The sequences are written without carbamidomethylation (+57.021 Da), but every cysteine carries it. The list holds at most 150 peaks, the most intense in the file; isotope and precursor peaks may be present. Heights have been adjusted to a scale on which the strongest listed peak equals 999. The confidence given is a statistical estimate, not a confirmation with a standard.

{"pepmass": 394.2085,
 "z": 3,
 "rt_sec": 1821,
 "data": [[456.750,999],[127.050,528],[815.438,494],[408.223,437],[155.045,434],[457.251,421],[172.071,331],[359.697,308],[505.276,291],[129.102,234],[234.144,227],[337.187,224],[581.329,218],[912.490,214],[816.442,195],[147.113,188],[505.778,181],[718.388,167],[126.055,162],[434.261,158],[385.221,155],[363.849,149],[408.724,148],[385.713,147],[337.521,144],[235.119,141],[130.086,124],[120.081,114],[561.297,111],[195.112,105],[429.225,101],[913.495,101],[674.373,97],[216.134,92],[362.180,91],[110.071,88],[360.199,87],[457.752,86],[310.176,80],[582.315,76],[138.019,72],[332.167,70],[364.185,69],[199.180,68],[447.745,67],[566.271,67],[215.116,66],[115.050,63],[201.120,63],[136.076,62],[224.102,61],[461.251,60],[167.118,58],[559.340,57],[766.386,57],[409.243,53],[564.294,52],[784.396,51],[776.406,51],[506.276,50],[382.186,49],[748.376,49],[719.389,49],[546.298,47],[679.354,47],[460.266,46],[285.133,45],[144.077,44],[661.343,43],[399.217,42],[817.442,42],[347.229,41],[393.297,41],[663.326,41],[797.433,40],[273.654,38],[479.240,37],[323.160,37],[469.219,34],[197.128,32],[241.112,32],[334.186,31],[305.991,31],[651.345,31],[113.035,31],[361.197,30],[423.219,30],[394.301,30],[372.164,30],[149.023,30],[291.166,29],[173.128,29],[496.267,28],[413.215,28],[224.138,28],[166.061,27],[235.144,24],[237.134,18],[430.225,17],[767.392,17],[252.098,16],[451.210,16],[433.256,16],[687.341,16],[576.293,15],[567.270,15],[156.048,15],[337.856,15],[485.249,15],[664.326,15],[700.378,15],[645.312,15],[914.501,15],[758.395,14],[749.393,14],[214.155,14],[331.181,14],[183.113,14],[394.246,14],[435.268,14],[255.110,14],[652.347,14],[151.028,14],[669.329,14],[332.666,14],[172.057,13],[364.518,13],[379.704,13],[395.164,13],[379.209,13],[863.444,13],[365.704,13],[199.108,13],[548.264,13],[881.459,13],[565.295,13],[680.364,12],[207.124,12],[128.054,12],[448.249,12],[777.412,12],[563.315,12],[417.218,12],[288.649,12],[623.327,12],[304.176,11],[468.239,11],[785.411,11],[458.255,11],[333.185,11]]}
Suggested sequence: GNPPPHFSISK [very high]
Modifications: none; Molecular formula: C54H81N15O15; Calculated monoisotopic mass: 1179.6037 Da; Bonds covered: 9 of 10; Source protein: Cell surface glycoprotein MUC18 (MCAM, P43121); Species: Homo sapiens; Order taken from the database: G1-N2
What each peak is:
| m/z | ion |
|---|---|
| 110.071 | immonium H |
| 120.081 | immonium F |
| 129.102 | y1-H2O+ |
| 130.086 | y1-NH3+ |
| 144.077 | a2+ |
| 147.113 | y1+ |
| 155.045 | b2-NH3+ |
| 156.048 | b2-NH3+ iso1 |
| 167.118 | internal-PP-CO |
| 172.071 | b2+ |
| 195.112 | internal-PP |
| 207.124 | internal-PH-CO |
| 216.134 | y2-H2O+ |
| 234.144 | y2+ |
| 235.119 | internal-PH |
| 252.098 | b3-NH3+ |
| 285.133 | internal-HF |
| 291.166 | y5++ |
| 337.187 | y9+++ |
| 337.521 | y9+++ iso1 |
| 337.856 | y9+++ iso2 |
| 347.229 | y3+ |
| 359.697 | y6++ |
| 360.199 | y6++ iso1 |
| 372.164 | internal-HFS |
| 382.186 | internal-PHF |
| 399.217 | y7-H2O++ |
| 408.223 | y7++ |
| 408.724 | y7++ iso1 |
| 429.225 | internal-PPPH |
| 430.225 | internal-PPPH iso1 |
| 434.261 | y4+ |
| 435.268 | y4+ iso1 |
| 447.745 | y8-H2O++ |
| 448.249 | y8-H2O++ iso1 |
| 456.750 | y8++ |
| 457.251 | y8++ iso1 |
| 457.752 | y8++ iso2 |
| 458.255 | y8++ iso3 |
| 469.219 | internal-PHFS |
| 479.240 | internal-PPHF |
| 485.249 | internal-HFSI |
| 496.267 | y9-H2O++ |
| 505.276 | y9++ |
| 505.778 | y9++ iso1 |
| 506.276 | y9++ iso2 |
| 563.315 | y5-H2O+ |
| 566.271 | internal-PPHFS |
| 567.270 | internal-PPHFS iso1 |
| 576.293 | internal-PPPHF |
| 581.329 | y5+ |
| 663.326 | internal-PPPHFS |
| 664.326 | internal-PPPHFS iso1 |
| 679.354 | internal-PPHFSI |
| 700.378 | y6-H2O+ |
| 718.388 | y6+ |
| 719.389 | y6+ iso1 |
| 797.433 | y7-H2O+ |
| 815.438 | y7+ |
| 816.442 | y7+ iso1 |
| 817.442 | y7+ iso2 |
| 912.490 | y8+ |
| 913.495 | y8+ iso1 |
| 914.501 | y8+ iso2 |

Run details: Material from Homo sapiens was analysed. The technique used to fragment the peptides was HCD.